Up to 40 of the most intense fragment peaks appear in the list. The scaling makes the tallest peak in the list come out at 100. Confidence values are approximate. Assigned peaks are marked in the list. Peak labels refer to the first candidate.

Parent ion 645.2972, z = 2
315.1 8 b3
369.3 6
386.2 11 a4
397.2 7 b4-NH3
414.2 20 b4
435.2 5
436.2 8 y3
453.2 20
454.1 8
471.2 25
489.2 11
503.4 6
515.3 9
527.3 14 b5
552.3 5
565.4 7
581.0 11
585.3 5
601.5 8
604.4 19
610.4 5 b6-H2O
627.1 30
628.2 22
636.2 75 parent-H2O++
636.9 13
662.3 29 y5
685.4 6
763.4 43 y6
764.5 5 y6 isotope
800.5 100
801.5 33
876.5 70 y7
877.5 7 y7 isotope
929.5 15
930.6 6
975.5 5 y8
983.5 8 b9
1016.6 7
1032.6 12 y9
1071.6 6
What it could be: {"C[Carbamidomethyl]PGVITPEEC[Carbamidomethyl]K": "near certain, 99%"}
Modifications: carbamidomethylation on C1 and carbamidomethylation on C10
Explained intensity: 46%
Bond coverage: 7 of 10
Taxon: Bacillus subtilis
Stretches of unproven order: C1-P2, P7-E8, C10-K11

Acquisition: Sampled organism(s): Bacillus subtilis subsp. subtilis str. 168. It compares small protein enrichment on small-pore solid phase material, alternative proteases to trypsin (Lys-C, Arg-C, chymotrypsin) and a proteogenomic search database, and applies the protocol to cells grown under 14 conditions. The sample: strain: 168 trp+; material: cells; extract: trypsin digest; method: LTQ Orbitrap Elite, CID. Protease for the digest: trypsin. For these spectra the fragmentation method was CID. Low-resolution MS/MS; allow 0.5 m/z on fragment masses.